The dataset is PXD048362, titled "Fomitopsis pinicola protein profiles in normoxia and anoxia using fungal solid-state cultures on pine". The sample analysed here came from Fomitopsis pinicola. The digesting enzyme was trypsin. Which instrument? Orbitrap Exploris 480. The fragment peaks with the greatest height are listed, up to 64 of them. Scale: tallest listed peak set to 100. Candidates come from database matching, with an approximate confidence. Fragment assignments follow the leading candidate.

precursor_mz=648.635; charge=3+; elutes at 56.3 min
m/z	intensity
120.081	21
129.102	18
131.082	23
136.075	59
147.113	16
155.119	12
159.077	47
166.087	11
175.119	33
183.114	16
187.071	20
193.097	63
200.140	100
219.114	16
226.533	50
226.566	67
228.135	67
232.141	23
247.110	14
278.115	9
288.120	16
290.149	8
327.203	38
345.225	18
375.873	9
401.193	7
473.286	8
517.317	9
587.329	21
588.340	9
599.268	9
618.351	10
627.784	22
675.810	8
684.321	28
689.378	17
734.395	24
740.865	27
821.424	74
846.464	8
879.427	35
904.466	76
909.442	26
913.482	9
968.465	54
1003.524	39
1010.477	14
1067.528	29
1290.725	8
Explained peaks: {"175.119": "y1 +R", "627.784": "y10++", "684.321": "y11++ +L", "740.865": "y12++ +L", "879.427": "y15++ +GGY", "187.071": "b2 +GE", "675.810": "y11-NH3++", "159.077": "a2", "278.115": "GGY internal", "120.081": "F immonium", "136.075": "Y immonium"}
What it could be:
1. GEGGYLLNSEGERFMER (90%)
Modified residues: none
Theoretical neutral mass: 1942.8843 Da
Bonds covered: 5 of 16
Neutral mass: 1942.883 Da
Apparently also in the isolation window: NLVM[+15.9949]SFNQIGR, charge 2, m/z 647.83; its peaks: b2 228.135, y2 232.141, b3 327.203, y3 345.225, y4 473.286, y5 587.329, y6 734.395, y7 821.424, y8 968.465, y9 1067.528